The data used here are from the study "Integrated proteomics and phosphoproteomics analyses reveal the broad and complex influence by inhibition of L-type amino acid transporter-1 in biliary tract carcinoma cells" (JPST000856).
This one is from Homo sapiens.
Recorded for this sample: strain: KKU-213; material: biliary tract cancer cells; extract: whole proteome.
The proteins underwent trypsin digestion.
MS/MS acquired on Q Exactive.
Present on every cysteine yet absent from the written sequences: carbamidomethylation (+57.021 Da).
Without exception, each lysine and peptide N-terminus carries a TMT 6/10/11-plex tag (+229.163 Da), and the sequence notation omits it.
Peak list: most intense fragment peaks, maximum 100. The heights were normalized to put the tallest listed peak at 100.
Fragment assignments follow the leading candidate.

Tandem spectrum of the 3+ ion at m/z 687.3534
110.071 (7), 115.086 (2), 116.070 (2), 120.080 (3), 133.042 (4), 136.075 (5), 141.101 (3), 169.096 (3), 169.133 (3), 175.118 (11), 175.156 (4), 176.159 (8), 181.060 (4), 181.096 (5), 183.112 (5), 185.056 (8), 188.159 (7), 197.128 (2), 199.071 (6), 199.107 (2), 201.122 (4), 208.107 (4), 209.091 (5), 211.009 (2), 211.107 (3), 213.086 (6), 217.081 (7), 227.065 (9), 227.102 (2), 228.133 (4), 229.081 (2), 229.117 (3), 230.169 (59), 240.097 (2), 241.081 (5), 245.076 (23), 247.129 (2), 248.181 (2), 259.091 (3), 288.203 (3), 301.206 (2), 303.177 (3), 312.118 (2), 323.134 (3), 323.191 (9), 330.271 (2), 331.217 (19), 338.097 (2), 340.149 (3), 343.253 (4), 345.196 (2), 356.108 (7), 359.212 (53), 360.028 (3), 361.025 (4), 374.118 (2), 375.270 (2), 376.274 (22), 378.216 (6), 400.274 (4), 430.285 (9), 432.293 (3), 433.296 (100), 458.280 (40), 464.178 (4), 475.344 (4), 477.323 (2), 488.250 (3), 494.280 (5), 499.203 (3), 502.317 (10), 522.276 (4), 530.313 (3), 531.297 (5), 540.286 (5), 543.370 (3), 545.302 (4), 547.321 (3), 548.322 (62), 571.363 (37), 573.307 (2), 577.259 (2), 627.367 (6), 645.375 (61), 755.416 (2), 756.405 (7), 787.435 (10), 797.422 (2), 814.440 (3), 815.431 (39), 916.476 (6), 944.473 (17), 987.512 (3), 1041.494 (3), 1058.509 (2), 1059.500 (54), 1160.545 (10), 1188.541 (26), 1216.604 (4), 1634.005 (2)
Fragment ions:
376.274 y1 +K
433.296 y2 +G
548.322 y3 +N(+0.98)
645.375 y4 +P
323.191 y4^2+
359.212 b1 +E
458.280 b2 +V
571.363 b3 +L
815.431 b5 +N(+0.98)E
944.473 b6 +E
1059.500 b7 +D
1188.541 b8 +E
530.313 y3-H2O
531.297 y3-NH3
627.367 y4-H2O
756.405 y5-NH3
797.422 b5-H2O
1041.494 b7-H2O
331.217 a1
430.285 a2
543.370 a3
787.435 a5
916.476 a6
1160.545 a8
201.122 internal-LN(+0.98)-CO
213.086 internal-PN(+0.98)
217.081 internal-N(+0.98)E-CO
227.065 internal-N(+0.98)E-H2O
228.133 internal-VQ
229.117 internal-LN(+0.98)
241.081 internal-EE-H2O
245.076 internal-N(+0.98)E
259.091 internal-EE
356.108 internal-N(+0.98)EE-H2O
374.118 internal-N(+0.98)EE
230.169 intact tag
ID: EVLN(+0.98)EEDEVQPN(+0.98)GK
Probability: 0.95
Formula: C82[13C]8H144N18[15N]2O34
Intensity explained: 76%
Backbone bonds with an ion: 11 of 13
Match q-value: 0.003
Source protein: Fatty acid CoA ligase Acsl3 (ACSL3, O95573)
Residues whose order the peaks leave open: N4-E5, V9-Q10